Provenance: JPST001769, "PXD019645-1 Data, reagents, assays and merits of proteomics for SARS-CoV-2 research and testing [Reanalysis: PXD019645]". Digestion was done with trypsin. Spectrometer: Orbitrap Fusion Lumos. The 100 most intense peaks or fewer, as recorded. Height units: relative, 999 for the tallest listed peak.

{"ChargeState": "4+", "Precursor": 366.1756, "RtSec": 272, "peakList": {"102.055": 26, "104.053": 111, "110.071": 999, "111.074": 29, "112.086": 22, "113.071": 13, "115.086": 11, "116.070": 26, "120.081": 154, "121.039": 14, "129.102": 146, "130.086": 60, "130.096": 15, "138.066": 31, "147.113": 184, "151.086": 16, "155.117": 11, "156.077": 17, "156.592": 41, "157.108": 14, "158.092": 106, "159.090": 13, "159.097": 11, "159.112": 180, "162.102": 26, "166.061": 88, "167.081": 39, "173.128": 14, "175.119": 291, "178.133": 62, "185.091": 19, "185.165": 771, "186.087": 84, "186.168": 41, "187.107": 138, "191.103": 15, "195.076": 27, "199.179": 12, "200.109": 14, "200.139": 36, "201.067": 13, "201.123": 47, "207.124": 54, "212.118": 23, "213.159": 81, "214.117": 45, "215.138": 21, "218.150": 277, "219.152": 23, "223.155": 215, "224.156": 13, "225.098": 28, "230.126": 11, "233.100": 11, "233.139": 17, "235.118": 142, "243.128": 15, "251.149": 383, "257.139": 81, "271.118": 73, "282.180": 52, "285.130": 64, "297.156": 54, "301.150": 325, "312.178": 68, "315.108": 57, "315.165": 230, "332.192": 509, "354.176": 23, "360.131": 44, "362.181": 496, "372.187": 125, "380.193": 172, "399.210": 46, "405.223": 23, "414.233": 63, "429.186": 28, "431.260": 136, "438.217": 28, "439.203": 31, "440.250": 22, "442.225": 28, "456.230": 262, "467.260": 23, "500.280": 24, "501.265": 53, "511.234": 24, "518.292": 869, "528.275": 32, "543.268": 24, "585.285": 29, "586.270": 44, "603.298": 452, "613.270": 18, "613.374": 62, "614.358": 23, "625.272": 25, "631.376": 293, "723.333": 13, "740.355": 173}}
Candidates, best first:
#1 HLEMNPHFGSHR (confidence 0.99)
Modifications: none
Formula: C63H92N22O17S
Precursor mass error: +0.1 ppm
Intensity explained: 43%
Bonds covered: 10 of 11
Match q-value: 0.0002
Neutral mass: 1460.673 Da
Residues the ladder does not order: H1-L2
What each peak is: 102.055 immonium E, 104.053 immonium M, 110.071 immonium H, 111.074 immonium H isotope, 112.086 immonium R-NH3, 120.081 immonium F, 156.592 y2^2+, 157.108 y1-H2O, 158.092 y1-NH3, 159.097 y1-NH3 isotope, 175.119 y1, 191.103 y3-H2O^2+, 200.109 y3^2+, 207.124 int. PH-CO, 223.155 a2, 224.156 a2 isotope, 225.098 int. SH, 233.139 b2-H2O, 235.118 int. PH, 251.149 b2, 312.178 y2, 362.181 b3-H2O, 380.193 b3, 399.210 y3, 429.186 int. HFGS, 438.217 y4-H2O, 439.203 y4-NH3, 456.230 y4, 511.234 b4, 585.285 y5-H2O, 586.270 y5-NH3, 603.298 y5, 625.272 b5, 723.333 y6-NH3, 740.355 y6